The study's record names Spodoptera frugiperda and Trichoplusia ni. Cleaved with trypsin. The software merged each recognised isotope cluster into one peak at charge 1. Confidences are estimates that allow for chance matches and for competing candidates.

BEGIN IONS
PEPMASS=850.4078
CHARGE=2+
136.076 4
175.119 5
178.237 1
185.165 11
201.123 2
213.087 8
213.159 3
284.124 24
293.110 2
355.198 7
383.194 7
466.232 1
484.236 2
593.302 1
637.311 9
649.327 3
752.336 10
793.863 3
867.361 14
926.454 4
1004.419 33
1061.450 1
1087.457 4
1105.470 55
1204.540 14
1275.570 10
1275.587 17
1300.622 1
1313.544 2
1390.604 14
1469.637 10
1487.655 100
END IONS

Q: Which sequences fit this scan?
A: LVPDAVTHDDFWER, probability 0.99

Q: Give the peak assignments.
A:
y1+ 175.12
y4+ 637.31
y5+ 752.34
y6+ 867.36
y7+ 1004.42
y8+ 1105.47
y9+ 1204.54
y10+ 1275.57
y11+ 1390.60
y12+ 1487.66
y13++ 793.86
b2+ 213.16
y8-H2O+ 1087.46
y12-H2O+ 1469.64
a2+ 185.17
internal-VT 201.12
internal-PD 213.09
internal-PDA 284.12
internal-VPDA 383.19